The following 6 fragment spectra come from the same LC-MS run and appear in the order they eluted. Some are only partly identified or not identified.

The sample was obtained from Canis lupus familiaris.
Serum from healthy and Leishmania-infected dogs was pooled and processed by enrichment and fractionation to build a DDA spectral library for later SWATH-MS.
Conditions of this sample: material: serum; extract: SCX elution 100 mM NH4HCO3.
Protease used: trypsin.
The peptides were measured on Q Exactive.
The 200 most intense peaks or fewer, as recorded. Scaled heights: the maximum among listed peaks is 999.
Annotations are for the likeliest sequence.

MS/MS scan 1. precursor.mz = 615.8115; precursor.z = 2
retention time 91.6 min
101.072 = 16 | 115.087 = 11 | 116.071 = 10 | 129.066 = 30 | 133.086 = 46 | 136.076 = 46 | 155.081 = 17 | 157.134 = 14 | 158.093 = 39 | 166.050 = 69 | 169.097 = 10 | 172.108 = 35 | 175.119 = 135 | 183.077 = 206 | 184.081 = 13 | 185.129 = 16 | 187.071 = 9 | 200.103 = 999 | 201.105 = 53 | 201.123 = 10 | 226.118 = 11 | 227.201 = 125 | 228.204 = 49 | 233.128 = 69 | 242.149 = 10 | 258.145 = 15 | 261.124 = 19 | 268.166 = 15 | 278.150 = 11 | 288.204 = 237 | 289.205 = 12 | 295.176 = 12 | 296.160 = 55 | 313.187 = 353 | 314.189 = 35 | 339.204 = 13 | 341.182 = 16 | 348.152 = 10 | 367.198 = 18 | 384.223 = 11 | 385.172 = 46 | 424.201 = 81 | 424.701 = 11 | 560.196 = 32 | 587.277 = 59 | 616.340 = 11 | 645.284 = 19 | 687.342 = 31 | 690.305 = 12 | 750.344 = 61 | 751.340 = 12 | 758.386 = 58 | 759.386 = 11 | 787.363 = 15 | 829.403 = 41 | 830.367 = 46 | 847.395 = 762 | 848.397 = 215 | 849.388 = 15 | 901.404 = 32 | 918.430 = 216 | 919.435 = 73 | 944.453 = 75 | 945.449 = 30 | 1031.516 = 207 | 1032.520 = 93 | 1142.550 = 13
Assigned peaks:
ion	m/z
y1	175.119
y2	288.204
y5	587.277
y6	750.344
y7	847.395
y7^2	424.201
y8	918.430
y9	1031.516
b2	200.103
b3	313.187
b4	384.223
y1-17	158.093
y7-17	830.367
y8-17	901.404
y10-17	1142.550
b2-17	183.077
b3-18	295.176
b3-17	296.160
b4-17	367.198
a2	172.108
internal LA-28	157.134
internal AP	169.097
internal LA	185.129
internal PY-28	233.128
internal QL	242.149
internal PY	261.124
internal PYSD[Dehydrated]D	560.196
imm. Q	101.072
imm. Y	136.076
b2-17 isotope	184.081
b2 isotope	201.105
y2 isotope	289.205
b3 isotope	314.189
y7^2 isotope	424.701
y6 isotope	751.340
y7 isotope	848.397
y8 isotope	919.435
y9 isotope	1032.520
Call: AQLAPYSD[Dehydrated]DLR 0.40; or AQLAPYSDD[Dehydrated]LR 0.40; or AQLAPYS[Dehydrated]DDLR 0.10

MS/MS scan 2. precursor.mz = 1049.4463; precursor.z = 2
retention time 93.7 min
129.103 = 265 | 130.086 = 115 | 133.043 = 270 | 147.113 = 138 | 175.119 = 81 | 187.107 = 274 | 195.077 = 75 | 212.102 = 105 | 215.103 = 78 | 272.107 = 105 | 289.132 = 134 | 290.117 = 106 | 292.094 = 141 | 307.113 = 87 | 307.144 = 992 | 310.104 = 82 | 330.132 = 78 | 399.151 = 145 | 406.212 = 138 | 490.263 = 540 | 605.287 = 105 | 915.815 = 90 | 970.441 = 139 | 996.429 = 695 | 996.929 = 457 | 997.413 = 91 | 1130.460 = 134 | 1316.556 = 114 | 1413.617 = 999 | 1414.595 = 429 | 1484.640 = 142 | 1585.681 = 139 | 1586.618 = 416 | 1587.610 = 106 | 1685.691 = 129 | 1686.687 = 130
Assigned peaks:
ion	m/z
y1	175.119
y4	490.263
y5	605.287
y8	970.441
y9	1130.460
y10	1316.556
y11	1413.617
y12	1484.640
y13	1585.681
b2	212.102
b2-17	195.077
b3-17	310.104
internal PDGE	399.151
imm. C(cam)	133.043
Call: NPDGETAPWC[Carbamidomethyl]YTTN[Deamidated]SEVR 0.99

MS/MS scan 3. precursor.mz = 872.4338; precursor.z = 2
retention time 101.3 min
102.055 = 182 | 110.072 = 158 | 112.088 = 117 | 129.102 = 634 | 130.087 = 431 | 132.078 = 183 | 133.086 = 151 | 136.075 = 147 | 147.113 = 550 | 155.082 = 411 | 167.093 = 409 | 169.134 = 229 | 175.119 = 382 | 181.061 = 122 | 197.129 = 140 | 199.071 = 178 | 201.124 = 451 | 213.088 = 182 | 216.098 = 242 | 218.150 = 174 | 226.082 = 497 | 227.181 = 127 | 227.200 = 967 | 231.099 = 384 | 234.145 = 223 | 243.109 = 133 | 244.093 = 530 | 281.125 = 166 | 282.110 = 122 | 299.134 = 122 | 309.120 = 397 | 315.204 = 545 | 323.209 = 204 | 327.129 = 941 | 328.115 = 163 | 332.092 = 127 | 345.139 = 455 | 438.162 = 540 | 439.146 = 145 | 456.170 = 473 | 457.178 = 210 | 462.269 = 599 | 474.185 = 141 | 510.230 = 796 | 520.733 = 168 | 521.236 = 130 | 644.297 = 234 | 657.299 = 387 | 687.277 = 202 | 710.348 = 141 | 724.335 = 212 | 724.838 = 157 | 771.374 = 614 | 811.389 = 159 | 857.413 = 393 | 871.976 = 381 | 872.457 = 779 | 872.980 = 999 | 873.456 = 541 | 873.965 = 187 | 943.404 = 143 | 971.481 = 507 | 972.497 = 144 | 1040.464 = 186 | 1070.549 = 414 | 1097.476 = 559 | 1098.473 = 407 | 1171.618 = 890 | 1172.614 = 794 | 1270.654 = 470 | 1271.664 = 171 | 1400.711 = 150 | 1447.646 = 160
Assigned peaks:
ion	m/z
y1	147.113
y2	218.150
y3	315.204
y4	462.269
y6	771.374
y8	971.481
y9	1070.549
y10	1171.618
y11	1270.654
b2	244.093
b3	345.139
b4	474.185
y1-18	129.102
y1-17	130.087
y2-17	201.124
b2-18	226.082
b3-18	327.129
b3-17	328.115
b4-18	456.170
a1	102.055
a2	216.098
internal TE-18	213.088
internal TE	231.099
internal H[Carbamidomethyl]DF	457.178
internal TVH[Carbamidomethyl]D	510.230
imm. H	110.072
y10 isotope	1172.614
y11 isotope	1271.664
Call: ENTEVTVTVH[Carbamidomethyl]DFPAK 0.60; or ENTEVTVTVHD[Carbamidomethyl]FPAK 0.15

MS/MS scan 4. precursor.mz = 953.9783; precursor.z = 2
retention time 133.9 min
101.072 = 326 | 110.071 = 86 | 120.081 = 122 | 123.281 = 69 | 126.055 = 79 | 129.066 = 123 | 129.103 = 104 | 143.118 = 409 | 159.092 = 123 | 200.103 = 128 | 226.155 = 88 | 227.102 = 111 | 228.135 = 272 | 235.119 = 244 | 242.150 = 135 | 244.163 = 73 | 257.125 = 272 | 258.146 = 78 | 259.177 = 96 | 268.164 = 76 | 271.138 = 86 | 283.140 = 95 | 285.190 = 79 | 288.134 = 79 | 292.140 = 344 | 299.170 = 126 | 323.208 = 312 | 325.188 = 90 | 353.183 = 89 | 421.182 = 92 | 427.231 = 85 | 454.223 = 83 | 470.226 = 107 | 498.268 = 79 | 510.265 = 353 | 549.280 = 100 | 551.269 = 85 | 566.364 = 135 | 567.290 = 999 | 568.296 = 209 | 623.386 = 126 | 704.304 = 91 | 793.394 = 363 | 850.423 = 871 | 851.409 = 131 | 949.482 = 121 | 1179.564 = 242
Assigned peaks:
ion	m/z
y4	567.290
y6	850.423
y7	949.482
b3	242.150
y1-18	129.103
y2-18	258.146
y4-18	549.280
b4-17	353.183
a2	143.118
internal GAQ	257.125
internal PH[Carbamidomethyl]E	421.182
imm. Q	101.072
imm. H	110.071
imm. W	159.092
y4 isotope	568.296
Call: LGAQATWTEVPWPH[Carbamidomethyl]EK 0.30; or [Carbamidomethyl]-LGAQATWTEVPWPHEK 0.05

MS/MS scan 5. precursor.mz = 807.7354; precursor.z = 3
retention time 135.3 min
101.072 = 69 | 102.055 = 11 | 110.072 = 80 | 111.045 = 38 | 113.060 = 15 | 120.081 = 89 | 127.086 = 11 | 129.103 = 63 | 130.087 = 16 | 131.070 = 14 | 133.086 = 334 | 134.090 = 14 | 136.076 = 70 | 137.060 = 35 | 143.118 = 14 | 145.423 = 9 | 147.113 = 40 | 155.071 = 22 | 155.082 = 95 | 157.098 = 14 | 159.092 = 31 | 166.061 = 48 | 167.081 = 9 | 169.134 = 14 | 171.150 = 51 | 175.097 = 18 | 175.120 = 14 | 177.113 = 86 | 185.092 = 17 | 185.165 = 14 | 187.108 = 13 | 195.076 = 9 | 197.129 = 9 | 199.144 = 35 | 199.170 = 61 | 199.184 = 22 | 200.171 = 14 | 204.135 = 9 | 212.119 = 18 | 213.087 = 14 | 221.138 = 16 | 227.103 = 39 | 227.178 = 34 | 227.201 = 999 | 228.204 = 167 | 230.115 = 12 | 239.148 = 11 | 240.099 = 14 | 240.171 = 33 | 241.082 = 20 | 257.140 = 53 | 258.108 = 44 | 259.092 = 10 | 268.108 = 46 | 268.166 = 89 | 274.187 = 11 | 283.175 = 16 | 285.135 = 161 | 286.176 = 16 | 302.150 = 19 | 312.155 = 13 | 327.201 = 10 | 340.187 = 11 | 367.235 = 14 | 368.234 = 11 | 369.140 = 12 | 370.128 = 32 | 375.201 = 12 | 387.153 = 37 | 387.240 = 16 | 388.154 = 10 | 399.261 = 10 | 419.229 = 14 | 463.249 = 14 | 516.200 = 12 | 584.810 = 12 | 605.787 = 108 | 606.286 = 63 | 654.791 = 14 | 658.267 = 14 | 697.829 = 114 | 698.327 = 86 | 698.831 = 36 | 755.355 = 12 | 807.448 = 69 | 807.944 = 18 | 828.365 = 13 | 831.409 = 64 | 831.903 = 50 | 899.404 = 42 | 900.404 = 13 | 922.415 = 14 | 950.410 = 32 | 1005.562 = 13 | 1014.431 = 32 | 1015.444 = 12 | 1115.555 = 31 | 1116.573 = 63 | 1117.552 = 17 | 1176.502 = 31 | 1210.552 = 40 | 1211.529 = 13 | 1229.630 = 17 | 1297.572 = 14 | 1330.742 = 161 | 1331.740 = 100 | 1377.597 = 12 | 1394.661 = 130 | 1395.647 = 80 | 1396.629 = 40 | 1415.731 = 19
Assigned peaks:
ion	m/z
y1	175.120
y4	658.267
y6	828.365
y7	899.404
y8	1014.431
y10	1210.552
y10^2	605.787
y11	1297.572
y12	1394.661
y12^2	697.829
y15^2	831.409
b2	227.178
y12-17	1377.597
a2	199.184
imm. Q	101.072
imm. E	102.055
imm. H	110.072
imm. F	120.081
y10^2 isotope	606.286
y12^2 isotope	698.327
y12^2 2nd isotope	698.831
y7 isotope	900.404
y8 isotope	1015.444
Call: LLQEEFPGIPSPVDAAVEC[Carbamidomethyl]H[Carbamidomethyl]R 0.55; or LLQEEFPGIPSPVDAAVE[Carbamidomethyl]C[Carbamidomethyl]HR 0.15

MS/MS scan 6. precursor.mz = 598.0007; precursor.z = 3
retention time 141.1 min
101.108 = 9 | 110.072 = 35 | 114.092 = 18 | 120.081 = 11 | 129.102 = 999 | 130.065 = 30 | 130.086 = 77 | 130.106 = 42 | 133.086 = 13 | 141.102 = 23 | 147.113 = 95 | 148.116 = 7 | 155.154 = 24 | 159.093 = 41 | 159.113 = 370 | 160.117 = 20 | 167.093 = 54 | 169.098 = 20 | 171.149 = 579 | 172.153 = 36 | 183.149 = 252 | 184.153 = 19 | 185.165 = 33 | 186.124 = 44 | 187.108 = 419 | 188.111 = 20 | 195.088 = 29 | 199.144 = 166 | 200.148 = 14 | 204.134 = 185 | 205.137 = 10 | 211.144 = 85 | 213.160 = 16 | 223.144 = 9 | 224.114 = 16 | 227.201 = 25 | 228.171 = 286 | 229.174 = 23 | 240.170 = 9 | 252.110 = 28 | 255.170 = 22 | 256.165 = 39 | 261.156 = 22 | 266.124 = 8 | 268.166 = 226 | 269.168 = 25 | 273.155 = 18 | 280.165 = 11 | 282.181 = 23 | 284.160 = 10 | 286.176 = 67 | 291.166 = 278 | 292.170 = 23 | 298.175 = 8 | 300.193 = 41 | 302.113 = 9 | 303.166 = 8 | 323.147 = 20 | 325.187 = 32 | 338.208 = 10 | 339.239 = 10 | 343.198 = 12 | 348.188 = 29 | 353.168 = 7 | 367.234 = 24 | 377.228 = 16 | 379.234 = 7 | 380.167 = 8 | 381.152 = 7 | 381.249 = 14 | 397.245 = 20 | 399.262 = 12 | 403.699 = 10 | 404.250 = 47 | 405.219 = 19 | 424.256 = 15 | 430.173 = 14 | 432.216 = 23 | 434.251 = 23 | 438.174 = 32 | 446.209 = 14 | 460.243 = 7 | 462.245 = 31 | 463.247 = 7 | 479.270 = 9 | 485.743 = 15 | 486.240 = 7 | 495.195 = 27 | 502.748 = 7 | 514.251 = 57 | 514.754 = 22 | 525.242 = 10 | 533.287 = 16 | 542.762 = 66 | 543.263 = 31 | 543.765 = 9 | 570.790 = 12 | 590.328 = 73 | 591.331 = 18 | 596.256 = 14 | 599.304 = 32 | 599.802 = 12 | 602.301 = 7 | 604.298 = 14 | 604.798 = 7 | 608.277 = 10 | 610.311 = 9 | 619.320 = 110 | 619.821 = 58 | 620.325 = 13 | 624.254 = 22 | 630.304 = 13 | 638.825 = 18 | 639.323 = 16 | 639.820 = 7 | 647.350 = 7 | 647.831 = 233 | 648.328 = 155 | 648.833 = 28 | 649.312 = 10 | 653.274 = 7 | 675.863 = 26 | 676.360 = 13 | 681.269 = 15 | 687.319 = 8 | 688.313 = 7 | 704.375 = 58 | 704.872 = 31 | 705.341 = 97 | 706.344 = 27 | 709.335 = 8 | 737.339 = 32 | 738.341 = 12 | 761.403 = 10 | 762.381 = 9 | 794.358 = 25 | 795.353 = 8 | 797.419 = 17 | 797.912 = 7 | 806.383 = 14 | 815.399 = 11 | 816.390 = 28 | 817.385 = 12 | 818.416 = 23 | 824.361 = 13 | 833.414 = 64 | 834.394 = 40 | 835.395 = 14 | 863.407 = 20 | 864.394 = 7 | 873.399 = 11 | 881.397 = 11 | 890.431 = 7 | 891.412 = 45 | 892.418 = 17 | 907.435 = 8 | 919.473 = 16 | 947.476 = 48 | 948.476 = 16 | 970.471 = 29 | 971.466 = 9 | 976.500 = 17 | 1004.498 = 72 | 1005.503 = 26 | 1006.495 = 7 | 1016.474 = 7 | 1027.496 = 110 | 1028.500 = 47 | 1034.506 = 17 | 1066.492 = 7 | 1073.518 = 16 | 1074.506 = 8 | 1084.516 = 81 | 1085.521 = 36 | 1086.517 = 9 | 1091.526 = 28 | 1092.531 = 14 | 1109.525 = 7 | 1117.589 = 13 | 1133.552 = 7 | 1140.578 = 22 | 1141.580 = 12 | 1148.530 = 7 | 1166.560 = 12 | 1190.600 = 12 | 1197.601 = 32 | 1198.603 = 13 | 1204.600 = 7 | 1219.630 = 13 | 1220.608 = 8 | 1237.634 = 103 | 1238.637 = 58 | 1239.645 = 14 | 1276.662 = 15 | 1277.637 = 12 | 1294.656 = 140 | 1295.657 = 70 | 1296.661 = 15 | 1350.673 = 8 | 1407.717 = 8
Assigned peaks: none made
Call: unassigned